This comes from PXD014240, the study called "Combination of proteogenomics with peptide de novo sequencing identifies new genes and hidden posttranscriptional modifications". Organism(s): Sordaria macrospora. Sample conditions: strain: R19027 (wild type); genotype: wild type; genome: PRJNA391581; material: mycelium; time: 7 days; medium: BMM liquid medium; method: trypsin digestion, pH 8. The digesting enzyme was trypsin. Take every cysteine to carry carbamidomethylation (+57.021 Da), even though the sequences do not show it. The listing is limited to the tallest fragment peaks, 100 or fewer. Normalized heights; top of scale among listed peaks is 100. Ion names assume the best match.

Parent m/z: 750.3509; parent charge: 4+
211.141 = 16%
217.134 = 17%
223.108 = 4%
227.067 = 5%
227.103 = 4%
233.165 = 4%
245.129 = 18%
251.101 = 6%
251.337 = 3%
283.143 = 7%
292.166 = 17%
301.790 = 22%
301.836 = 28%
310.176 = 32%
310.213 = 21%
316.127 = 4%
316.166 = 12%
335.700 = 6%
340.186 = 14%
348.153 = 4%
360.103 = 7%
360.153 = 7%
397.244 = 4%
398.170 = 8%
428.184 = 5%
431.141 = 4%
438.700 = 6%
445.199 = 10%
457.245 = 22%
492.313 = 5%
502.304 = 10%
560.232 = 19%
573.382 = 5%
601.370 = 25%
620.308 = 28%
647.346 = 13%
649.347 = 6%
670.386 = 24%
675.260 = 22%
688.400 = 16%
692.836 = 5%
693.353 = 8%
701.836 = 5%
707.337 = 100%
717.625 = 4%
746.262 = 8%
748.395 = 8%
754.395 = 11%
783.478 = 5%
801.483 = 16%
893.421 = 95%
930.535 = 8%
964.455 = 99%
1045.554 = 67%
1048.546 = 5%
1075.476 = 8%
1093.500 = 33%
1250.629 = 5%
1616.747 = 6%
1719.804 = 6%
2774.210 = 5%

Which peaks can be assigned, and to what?
217.134 is int PF-CO, 223.108 is int SY-CO, 245.129 is int PF, 251.101 is int SY, 292.166 is b2, 310.176 is y2, 310.213 is int PIV, 316.127 is int WE, 316.166 is int PFA, 335.700 is b6-H2O^2+, 348.153 is int FAE, 360.103 is int EDD, 360.153 is int DPF, 397.244 is int PIVS, 398.170 is int SYF, 431.141 is int AEDD, 438.700 is y6-NH3^2+, 457.245 is y3, 502.304 is b4, 560.232 is int PFAED, 601.370 is b5, 620.308 is y4, 670.386 is b6-H2O, 675.260 is int PFAEDD, 688.400 is b6, 707.337 is y5, 783.478 is b7-H2O, 801.483 is b7, 893.421 is y6, 930.535 is b8, 964.455 is y7, 1045.554 is b9, 1075.476 is y8-H2O, 1093.500 is y8, 1719.804 is b15

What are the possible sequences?
KYPIVSIEDPFAEDDWEAWSYFYK
P(correct): 99%
Alternative assignments: none

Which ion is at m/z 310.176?
At m/z 310.176: y2, corresponding to the last 2 residues (YK), charge 1+.

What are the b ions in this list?
b2, b4, b5, b6, b7, b8, b9 and b15.

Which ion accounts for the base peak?
It is y5 at m/z 707.337: the last 5 residues (SYFYK), charge 1+.

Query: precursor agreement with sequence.
m/z (calc) = 750.3510; error = -0.1 ppm.